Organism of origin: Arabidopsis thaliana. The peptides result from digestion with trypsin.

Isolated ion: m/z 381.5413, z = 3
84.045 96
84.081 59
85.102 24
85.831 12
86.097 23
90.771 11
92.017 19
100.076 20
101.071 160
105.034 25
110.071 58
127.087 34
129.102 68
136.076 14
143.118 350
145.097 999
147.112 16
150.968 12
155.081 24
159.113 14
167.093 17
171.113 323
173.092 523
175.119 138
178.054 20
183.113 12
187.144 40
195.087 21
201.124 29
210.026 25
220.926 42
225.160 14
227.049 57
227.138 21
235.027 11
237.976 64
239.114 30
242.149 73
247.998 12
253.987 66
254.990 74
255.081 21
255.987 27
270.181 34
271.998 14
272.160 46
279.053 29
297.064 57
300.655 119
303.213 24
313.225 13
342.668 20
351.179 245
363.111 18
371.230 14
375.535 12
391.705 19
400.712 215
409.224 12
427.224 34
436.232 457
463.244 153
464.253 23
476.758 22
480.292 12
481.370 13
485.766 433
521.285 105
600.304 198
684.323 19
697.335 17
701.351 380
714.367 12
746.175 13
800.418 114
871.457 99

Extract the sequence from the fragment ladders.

A precursor at m/z 381.5413 with charge 3+ means a neutral mass of 1141.602 Da.

y ladder (C-terminus first), start = water + proton (19.018):
y1 175.119: +156.101 = R
y2 303.213: +128.094 = K
y3 463.244: +160.031 = C(+57.02)
y4 600.304: +137.060 = H
y5 701.351: +101.047 = T
y6 800.418: +99.067 = V
y7 871.457: +71.039 = A
Spacing between the final y ion and MH+: 271.15 = a stretch that the mass alone does not identify

b series | from N-terminus | start H+ (1.007):
b2 173.092: +172.085 = a gap that fits A + T (order open)
b3 272.160: +99.068 = V

So far the sequence reads [172.085 Da]VAVTHC[Carbamidomethyl]KR, with masses in place of the unread parts.

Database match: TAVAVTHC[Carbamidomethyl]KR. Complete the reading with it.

TA weighs 172.085, for the gap of 172.085.
Its calculated mass is 1141.603 Da, and the precursor gives 1141.602.

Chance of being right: 99%
Marked peaks: Imm-K-NH3 at 84.081; Imm-H at 110.071; int(AV-CO) at 143.118; a2 at 145.097; b2-H2O at 155.081; int(AV) at 171.113; b2 at 173.092; y1 at 175.119; int(VT-H2O) at 183.113; int(VT) at 201.124; int(TH) at 239.114; int(AVA) at 242.149; int(VAV) at 270.181; b3 at 272.160; y4 2+ at 300.655; y2 at 303.213; y5-NH3 2+ at 342.668; y5 2+ at 351.179; int(VAVT) at 371.230; precursor-H2O 3+ at 375.535; y6-H2O 2+ at 391.705; y6 2+ at 400.712; y7-H2O 2+ at 427.224; y7 2+ at 436.232; y3 at 463.244; y8-H2O 2+ at 476.758; y8 2+ at 485.766; y9 2+ at 521.285; y4 at 600.304; y5-NH3 at 684.323; y5 at 701.351; y6 at 800.418; y7 at 871.457